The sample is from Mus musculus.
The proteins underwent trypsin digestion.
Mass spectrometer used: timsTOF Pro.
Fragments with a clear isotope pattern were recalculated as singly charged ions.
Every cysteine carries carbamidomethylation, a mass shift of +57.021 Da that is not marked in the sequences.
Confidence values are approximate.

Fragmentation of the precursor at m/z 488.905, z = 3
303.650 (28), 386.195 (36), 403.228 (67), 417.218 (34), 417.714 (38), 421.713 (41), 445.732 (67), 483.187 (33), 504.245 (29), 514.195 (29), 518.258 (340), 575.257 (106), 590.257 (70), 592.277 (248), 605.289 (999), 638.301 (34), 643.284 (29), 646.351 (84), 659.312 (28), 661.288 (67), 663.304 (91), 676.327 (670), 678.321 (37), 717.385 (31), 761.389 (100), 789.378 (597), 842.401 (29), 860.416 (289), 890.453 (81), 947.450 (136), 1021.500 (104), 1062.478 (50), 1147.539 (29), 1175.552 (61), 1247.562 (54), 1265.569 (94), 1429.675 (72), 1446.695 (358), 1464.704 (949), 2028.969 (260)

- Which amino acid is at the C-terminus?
  Arginine [R].

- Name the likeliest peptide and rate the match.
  {"AKDEMK(hib)ASDLDR": "90%"}

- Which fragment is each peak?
  386.195 (b6-H2O++), 403.228 (y3+), 417.218 (int. MK(hib)A), 421.713 (b7-H2O++), 445.732 (y7++), 504.245 (int. MK(hib)AS), 518.258 (y4+), 575.257 (b5+), 605.289 (y5+), 676.327 (y6+), 761.389 (a6+), 789.378 (b6+), 842.401 (b7-H2O+), 860.416 (b7+), 890.453 (y7+), 947.450 (b8+), 1021.500 (y8+), 1062.478 (b9+), 1175.552 (b10+), 1247.562 (y10-H2O+), 1265.569 (y10+), 1464.704 (parent+)

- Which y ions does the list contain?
  y3, y4, y5, y6, y7, y8 and y10.

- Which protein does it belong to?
  Laminin subunit gamma-1 (Lamc1, P02468), residues 1543 to 1554.

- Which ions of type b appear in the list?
  b5, b6, b7, b8, b9 and b10.

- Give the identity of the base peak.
  You are looking at y5+ at m/z 605.289, which corresponds to the last 5 residues (SDLDR), charge 1+.